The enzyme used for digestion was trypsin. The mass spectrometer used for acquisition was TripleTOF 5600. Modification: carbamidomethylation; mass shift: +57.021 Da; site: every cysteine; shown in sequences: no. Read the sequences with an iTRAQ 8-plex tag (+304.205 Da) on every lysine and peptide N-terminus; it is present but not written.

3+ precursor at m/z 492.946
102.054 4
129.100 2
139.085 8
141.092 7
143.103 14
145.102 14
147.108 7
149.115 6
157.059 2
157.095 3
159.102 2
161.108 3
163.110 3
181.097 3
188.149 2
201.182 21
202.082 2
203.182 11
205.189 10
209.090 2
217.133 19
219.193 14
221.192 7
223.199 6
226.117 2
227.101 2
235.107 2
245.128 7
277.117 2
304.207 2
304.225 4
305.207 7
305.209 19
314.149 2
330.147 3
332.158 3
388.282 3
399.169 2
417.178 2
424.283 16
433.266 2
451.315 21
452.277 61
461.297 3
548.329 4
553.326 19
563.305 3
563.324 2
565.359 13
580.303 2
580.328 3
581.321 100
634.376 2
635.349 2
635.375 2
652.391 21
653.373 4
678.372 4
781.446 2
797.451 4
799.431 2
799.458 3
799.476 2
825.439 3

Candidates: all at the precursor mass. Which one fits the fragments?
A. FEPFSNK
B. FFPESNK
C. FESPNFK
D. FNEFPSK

Final answer: A, FEPFSNK. b and y ions matched: 8 for A, 6 for B, 3 for C and 2 for D.

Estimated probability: 0.99
Fragment annotation: 581.321 [b2] | 452.277 [b1] | 451.315 [y1] | 652.391 [y3] | 553.326 [a2] | 217.133 [internal PF-CO] | 305.209 [whole tag] | 424.283 [a1] | 565.359 [y2] | 245.128 [internal PF] | 548.329 [y2-NH3] | 678.372 [b3] | 102.054 [imm(E)] | 797.451 [a4] | 563.305 [b2-H2O] | 332.158 [internal PFS] | 799.458 [y4] | 825.439 [b4] | 227.101 [internal EP] | 202.082 [internal SN] | 634.376 [y3-H2O] | 781.446 [y4-H2O] | 209.090 [internal EP-H2O] | 235.107 [internal FS] | 314.149 [internal PFS-H2O]